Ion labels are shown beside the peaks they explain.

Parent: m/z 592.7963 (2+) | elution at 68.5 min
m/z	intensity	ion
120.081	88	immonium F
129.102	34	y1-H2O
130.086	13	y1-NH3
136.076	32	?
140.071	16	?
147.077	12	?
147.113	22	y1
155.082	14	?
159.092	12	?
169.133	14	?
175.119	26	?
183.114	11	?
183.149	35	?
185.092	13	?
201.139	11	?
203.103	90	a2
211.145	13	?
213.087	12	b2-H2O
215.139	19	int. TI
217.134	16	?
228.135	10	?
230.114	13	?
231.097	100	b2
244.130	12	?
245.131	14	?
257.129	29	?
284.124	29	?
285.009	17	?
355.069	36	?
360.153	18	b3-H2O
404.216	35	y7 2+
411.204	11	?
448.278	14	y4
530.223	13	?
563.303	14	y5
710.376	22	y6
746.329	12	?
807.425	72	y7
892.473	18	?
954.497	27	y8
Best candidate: TEFPFDSTIK
Assignment confidence: very high
Close rivals: none
Formula: C55H81N11O18; Precursor error: +1.6 ppm; Stretches of unproven order: T1-E2, S7-I9

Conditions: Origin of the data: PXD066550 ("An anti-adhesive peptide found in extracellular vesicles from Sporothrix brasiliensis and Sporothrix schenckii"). Sample organism: Sporothrix sp. Digestion protease: trypsin. Spectra from Orbitrap Exploris 480, fragmentation method HCD.